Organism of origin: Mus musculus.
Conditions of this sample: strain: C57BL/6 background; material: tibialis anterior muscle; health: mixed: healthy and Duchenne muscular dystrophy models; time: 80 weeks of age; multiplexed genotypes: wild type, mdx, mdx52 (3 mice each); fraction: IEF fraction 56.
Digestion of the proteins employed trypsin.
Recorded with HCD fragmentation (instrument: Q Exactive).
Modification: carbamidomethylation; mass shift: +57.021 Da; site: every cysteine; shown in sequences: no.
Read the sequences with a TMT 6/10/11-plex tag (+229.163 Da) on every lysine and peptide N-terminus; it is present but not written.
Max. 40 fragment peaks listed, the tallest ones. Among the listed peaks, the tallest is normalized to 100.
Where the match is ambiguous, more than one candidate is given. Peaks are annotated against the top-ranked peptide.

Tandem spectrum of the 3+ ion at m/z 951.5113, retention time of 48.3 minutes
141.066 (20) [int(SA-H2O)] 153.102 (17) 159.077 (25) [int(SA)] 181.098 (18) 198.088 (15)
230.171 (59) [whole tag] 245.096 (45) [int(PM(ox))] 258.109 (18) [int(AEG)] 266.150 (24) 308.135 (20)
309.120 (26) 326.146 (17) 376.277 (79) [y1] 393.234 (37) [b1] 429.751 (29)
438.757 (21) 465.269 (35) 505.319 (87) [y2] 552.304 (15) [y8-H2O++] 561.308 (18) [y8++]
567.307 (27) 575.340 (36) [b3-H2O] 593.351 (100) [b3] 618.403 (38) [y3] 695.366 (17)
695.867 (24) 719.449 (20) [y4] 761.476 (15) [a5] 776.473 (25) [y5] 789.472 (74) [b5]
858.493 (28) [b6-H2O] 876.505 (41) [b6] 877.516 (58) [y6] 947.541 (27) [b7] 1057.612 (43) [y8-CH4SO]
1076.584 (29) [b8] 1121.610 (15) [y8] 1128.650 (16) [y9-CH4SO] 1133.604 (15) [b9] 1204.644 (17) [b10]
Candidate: YLSPVSAEGAQGGTIAPM(ox)TGTIEK (prob. 0.99)
PTMs: oxidation on M18 | Monoisotopic mass: 2851.5043 Da | Mass error: +2.7 ppm | Matched intensity: 78% | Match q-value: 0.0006 | Species: Mus musculus | Neutral mass: 2851.512 Da | Residues the ladder does not order: L2-S3, P4-V5, Q11-A16, P17-M18